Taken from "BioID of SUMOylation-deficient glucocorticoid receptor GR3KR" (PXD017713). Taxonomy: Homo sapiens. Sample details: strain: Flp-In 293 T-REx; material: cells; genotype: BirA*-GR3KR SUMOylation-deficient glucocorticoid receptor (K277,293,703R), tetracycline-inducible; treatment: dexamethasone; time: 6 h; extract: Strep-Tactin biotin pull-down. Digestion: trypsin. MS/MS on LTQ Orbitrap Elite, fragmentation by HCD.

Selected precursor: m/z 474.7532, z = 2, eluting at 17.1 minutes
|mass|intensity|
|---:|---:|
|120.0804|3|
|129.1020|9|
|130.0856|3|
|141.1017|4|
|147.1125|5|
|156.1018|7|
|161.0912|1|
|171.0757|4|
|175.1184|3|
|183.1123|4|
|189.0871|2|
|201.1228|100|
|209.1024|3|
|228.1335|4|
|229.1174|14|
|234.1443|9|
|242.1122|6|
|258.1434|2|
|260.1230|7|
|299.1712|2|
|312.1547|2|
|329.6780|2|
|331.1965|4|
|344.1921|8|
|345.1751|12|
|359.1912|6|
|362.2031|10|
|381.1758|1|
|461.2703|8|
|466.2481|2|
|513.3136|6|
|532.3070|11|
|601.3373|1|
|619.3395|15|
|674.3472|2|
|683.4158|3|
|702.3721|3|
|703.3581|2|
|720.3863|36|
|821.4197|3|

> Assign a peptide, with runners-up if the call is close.
DITSAVQSK - almost certain, 99%

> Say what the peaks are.
y1-H2O (129.1020), y1-NH3 (130.0856), y1 (147.1125), internal-TS-CO (161.0912), internal-TS-H2O (171.0757), internal-TS (189.0871), a2 (201.1228), internal-VQ (228.1335), b2 (229.1174), y2 (234.1443), internal-TSA-H2O (242.1122), y5-NH3++ (258.1434), internal-TSA (260.1230), internal-AVQ (299.1712), b3-H2O (312.1547), y3-H2O (344.1921), y3-NH3 (345.1751), internal-TSAV (359.1912), y3 (362.2031), y4 (461.2703), y5 (532.3070), y6 (619.3395), y7-H2O (702.3721), y7-NH3 (703.3581), y7 (720.3863)

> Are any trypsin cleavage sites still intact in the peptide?
None present.

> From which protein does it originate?
Nuclear receptor coactivator 6 (NCOA6, Q14686), residues 2050 to 2058.